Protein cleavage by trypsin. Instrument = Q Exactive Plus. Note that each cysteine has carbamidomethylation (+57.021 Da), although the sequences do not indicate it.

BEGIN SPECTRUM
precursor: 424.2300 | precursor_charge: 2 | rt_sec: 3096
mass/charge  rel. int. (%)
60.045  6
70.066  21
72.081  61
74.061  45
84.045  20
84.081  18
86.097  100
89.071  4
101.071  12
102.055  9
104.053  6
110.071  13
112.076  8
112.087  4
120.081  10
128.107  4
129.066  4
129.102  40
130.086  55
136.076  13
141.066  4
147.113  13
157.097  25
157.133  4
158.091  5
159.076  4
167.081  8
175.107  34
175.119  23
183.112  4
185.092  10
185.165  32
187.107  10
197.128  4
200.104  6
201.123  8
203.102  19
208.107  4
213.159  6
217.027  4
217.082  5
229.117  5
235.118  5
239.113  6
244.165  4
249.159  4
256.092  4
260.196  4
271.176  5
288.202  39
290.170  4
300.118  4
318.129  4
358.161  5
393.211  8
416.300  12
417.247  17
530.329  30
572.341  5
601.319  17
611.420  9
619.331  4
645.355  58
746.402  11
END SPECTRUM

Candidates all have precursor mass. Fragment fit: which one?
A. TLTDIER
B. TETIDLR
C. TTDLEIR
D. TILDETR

TTDLEIR, candidate C.

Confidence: confident
Identified fragments:
86.10,imm. L/I
645.36,y5
74.06,a1
288.20,y2
175.11,a2
530.33,y4
175.12,y1
84.05,imm. E-H2O
203.10,b2
417.25,y3
746.40,y6
185.09,b2-H2O
102.06,imm. E
201.12,internal-DL-CO
358.16,internal-DLE
158.09,y1-NH3
229.12,internal-DL
271.18,y2-NH3
217.08,internal-TD
300.12,b3-H2O
318.13,b3
112.09,imm. R-NH3